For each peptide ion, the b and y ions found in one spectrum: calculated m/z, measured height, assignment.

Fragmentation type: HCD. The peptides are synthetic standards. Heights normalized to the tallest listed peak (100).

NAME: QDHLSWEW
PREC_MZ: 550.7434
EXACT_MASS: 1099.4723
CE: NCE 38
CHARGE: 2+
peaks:
205.097 (100) <y(1)+>,
381.152 (23) <b(3)+>,
494.236 (7) <b(4)+>,
581.268 (12) <b(5)+>
//

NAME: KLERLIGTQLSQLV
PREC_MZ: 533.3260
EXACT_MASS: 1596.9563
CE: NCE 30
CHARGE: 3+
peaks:
118.086 (58) <y(1)+>,
231.170 (55) <y(2)+>,
456.287 (5) <b(8)++>,
520.317 (100) <b(9)++>,
576.859 (73) <b(10)++>,
614.375 (5) <y(11)++>,
620.375 (69) <b(11)++>,
684.404 (82) <b(12)++>,
740.946 (18) <b(13)++>,
753.498 (18) <b(6)+>,
911.567 (7) <b(8)+>,
1039.626 (10) <b(9)+>,
1152.710 (5) <b(10)+>,
1239.742 (7) <b(11)+>
//

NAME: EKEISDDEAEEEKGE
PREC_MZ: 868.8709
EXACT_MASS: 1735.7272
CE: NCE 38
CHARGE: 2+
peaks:
148.060 (4) <y(1)+>,
205.082 (4) <y(2)+>,
258.145 (46) <b(2)+>,
333.177 (75) <y(3)+>,
387.187 (100) <b(3)+>,
462.219 (25) <y(4)+>,
500.271 (11) <b(4)+>,
591.262 (14) <y(5)+>,
720.305 (8) <y(6)+>,
791.342 (9) <y(7)+>,
795.344 (1) <b(14)++>,
804.350 (1) <y(14)++>,
817.357 (4) <b(7)+>,
920.384 (4) <y(8)+>,
946.400 (3) <b(8)+>,
1017.437 (5) <b(9)+>,
1035.411 (4) <y(9)+>,
1146.480 (4) <b(10)+>,
1150.438 (3) <y(10)+>,
1237.470 (15) <y(11)+>,
1275.522 (2) <b(11)+>,
1350.554 (7) <y(12)+>,
1404.565 (2) <b(12)+>,
1479.597 (5) <y(13)+>
//

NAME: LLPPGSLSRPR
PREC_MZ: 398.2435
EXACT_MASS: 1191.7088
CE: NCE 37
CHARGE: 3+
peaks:
175.119 (16) <y(1)+>,
227.175 (4) <b(2)+>,
272.172 (9) <y(2)+>,
314.698 (1) <y(5)++>,
358.214 (4) <y(6)++>,
386.725 (13) <y(7)++>,
428.273 (1) <y(3)+>,
435.251 (100) <y(8)++>,
483.778 (12) <y(9)++>,
515.305 (4) <y(4)+>,
628.389 (2) <y(5)+>,
715.421 (3) <y(6)+>,
772.442 (10) <y(7)+>,
869.495 (8) <y(8)+>
//

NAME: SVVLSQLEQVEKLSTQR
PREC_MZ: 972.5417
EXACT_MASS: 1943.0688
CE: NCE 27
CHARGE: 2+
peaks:
175.119 (23) <y(1)+>,
187.108 (37) <b(2)+>,
286.176 (100) <b(3)+>,
303.178 (6) <y(2)+>,
399.260 (26) <b(4)+>,
404.225 (17) <y(3)+>,
486.292 (12) <b(5)+>,
491.257 (69) <y(4)+>,
604.341 (39) <y(5)+>,
614.351 (17) <b(6)+>,
665.870 (9) <y(11)++>,
727.435 (15) <b(7)+>,
729.899 (17) <y(12)++>,
732.436 (49) <y(6)+>,
773.415 (72) <y(13)++>,
821.457 (8) <b(15)++>,
829.957 (93) <y(14)++>,
856.477 (13) <b(8)+>,
861.479 (46) <y(7)+>,
879.491 (83) <y(15)++>,
929.026 (9) <y(16)++>,
960.547 (49) <y(8)+>,
984.536 (10) <b(9)+>,
1083.604 (15) <b(10)+>,
1088.606 (65) <y(9)+>,
1212.647 (7) <b(11)+>,
1217.648 (88) <y(10)+>,
1330.733 (59) <y(11)+>,
1340.742 (5) <b(12)+>,
1453.826 (29) <b(13)+>,
1458.791 (32) <y(12)+>,
1540.858 (9) <b(14)+>,
1545.823 (76) <y(13)+>,
1641.906 (7) <b(15)+>,
1658.907 (26) <y(14)+>,
1769.964 (6) <b(16)+>
//

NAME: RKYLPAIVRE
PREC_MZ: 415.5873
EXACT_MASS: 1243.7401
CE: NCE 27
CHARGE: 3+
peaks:
143.105 (1) <b(2)++>,
148.060 (1) <y(1)+>,
202.119 (1) <y(3)++>,
224.637 (2) <b(3)++>,
258.661 (3) <y(4)++>,
281.179 (23) <b(4)++>,
285.203 (3) <b(2)+>,
304.162 (4) <y(2)+>,
329.705 (16) <b(5)++>,
342.706 (100) <y(6)++>,
365.224 (21) <b(6)++>,
399.248 (2) <y(7)++>,
403.230 (32) <y(3)+>,
421.766 (5) <b(7)++>,
448.267 (13) <b(3)+>,
471.300 (1) <b(8)++>,
516.314 (55) <y(4)+>,
544.827 (1) <y(9)++>,
549.351 (1) <b(9)++>,
561.351 (54) <b(4)+>,
587.351 (62) <y(5)+>,
684.404 (65) <y(6)+>,
729.441 (7) <b(6)+>,
797.488 (1) <y(7)+>,
842.525 (1) <b(7)+>,
960.551 (1) <y(8)+>
//

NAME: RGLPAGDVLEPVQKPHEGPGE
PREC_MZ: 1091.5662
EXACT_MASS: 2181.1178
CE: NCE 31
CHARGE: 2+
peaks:
302.135 (8) <y(3)+>,
327.214 (6) <b(3)+>,
359.156 (5) <y(4)+>,
488.199 (10) <y(5)+>,
625.258 (20) <y(6)+>,
667.352 (41) <b(7)+>,
722.310 (100) <y(7)+>,
766.421 (9) <b(8)+>,
779.441 (7) <b(15)++>,
847.970 (16) <b(16)++>,
850.405 (14) <y(8)+>,
879.505 (11) <b(9)+>,
912.492 (35) <b(17)++>,
941.003 (19) <b(18)++>,
1008.547 (54) <b(10)+>,
1018.040 (6) <b(20)++>,
1174.585 (24) <y(11)+>,
1204.668 (13) <b(12)+>,
1303.628 (4) <y(12)+>,
1332.727 (25) <b(13)+>,
1460.822 (63) <b(14)+>,
1515.780 (13) <y(14)+>
//

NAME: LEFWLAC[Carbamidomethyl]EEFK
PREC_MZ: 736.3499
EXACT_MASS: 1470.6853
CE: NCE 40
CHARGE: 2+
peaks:
147.113 (34) <y(1)+>,
243.134 (100) <b(2)+>,
294.181 (35) <y(2)+>,
390.202 (13) <b(3)+>,
423.224 (11) <y(3)+>,
552.266 (10) <y(4)+>,
576.282 (7) <b(4)+>,
712.297 (18) <y(5)+>,
783.334 (34) <y(6)+>,
896.418 (21) <y(7)+>,
1082.498 (7) <y(8)+>,
1229.566 (3) <y(9)+>
//

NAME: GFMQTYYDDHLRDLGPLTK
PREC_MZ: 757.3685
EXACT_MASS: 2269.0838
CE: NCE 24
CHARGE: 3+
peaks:
147.113 (13) <y(1)+>,
205.097 (18) <b(2)+>,
336.138 (13) <b(3)+>,
464.196 (9) <b(4)+>,
565.244 (10) <b(5)+>,
575.341 (10) <y(10)++>,
632.854 (7) <y(11)++>,
690.367 (15) <y(12)++>,
853.431 (72) <y(14)++>,
903.955 (100) <y(15)++>,
955.431 (15) <b(16)++>,
967.984 (43) <y(16)++>,
1033.504 (32) <y(17)++>
//

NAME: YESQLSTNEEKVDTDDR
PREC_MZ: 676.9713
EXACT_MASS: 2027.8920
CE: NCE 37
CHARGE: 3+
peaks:
175.119 (61) <y(1)+>,
290.146 (100) <y(2)+>,
293.113 (55) <b(2)+>,
380.145 (11) <b(3)+>,
405.173 (16) <y(3)+>,
506.221 (56) <y(4)+>,
621.247 (45) <y(5)+>,
704.813 (31) <y(12)++>,
720.316 (60) <y(6)+>,
761.355 (16) <y(13)++>,
848.411 (32) <y(7)+>,
977.453 (22) <y(8)+>,
1106.496 (13) <y(9)+>,
1220.539 (16) <y(10)+>,
1408.619 (16) <y(12)+>
//

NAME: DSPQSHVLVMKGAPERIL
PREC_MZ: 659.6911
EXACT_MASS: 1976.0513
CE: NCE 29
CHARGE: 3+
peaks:
132.102 (33) <y(1)+>,
203.066 (15) <b(2)+>,
245.186 (16) <y(2)+>,
314.195 (7) <y(5)++>,
401.287 (5) <y(3)+>,
442.272 (25) <y(8)++>,
507.792 (11) <y(9)++>,
557.326 (11) <y(10)++>,
627.382 (59) <y(5)+>,
640.327 (8) <b(12)++>,
675.845 (9) <b(13)++>,
698.420 (8) <y(6)+>,
731.932 (18) <y(13)++>,
751.337 (11) <b(7)+>,
755.441 (100) <y(7)+>,
775.448 (44) <y(14)++>,
839.477 (15) <y(15)++>,
864.421 (19) <b(8)+>,
883.536 (14) <y(8)+>,
888.003 (41) <y(16)++>,
931.519 (17) <y(17)++>,
963.489 (22) <b(9)+>,
1094.530 (13) <b(10)+>
//

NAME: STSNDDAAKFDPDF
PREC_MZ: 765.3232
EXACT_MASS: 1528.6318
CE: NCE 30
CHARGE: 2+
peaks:
166.086 (20) <y(1)+>,
189.087 (25) <b(2)+>,
281.113 (11) <y(2)+>,
378.166 (100) <y(3)+>,
493.193 (12) <y(4)+>,
505.189 (8) <b(5)+>,
620.216 (9) <b(6)+>,
768.356 (21) <y(6)+>,
839.393 (27) <y(7)+>,
910.430 (22) <y(8)+>,
1025.457 (26) <y(9)+>,
1140.484 (14) <y(10)+>,
1152.480 (41) <b(11)+>,
1254.527 (13) <y(11)+>,
1341.559 (20) <y(12)+>
//

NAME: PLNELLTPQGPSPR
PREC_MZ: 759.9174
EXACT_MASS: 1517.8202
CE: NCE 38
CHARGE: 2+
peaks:
175.119 (4) <y(1)+>,
211.144 (33) <b(2)+>,
272.172 (7) <y(2)+>,
325.187 (40) <b(3)+>,
359.204 (1) <y(3)+>,
369.698 (2) <y(7)++>,
454.230 (47) <b(4)+>,
456.257 (6) <y(4)+>,
513.278 (14) <y(5)+>,
567.314 (12) <b(5)+>,
641.337 (4) <y(6)+>,
680.398 (2) <b(6)+>,
738.389 (100) <y(7)+>,
839.437 (64) <y(8)+>,
952.521 (84) <y(9)+>,
1065.605 (39) <y(10)+>,
1194.648 (17) <y(11)+>,
1308.691 (32) <y(12)+>,
1421.775 (6) <y(13)+>
//

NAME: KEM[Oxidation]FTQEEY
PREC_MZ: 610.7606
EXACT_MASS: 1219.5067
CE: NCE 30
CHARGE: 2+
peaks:
182.081 (100) <y(1)+>,
258.145 (3) <b(2)+>,
311.124 (5) <y(2)+>,
327.152 (3) <b(5)++>,
391.181 (3) <b(6)++>,
405.180 (12) <b(3)+>,
440.166 (3) <y(3)+>,
455.702 (9) <b(7)++>,
552.249 (14) <b(4)+>,
568.225 (2) <y(4)+>,
653.296 (19) <b(5)+>,
781.355 (32) <b(6)+>,
910.398 (48) <b(7)+>,
1039.440 (35) <b(8)+>
//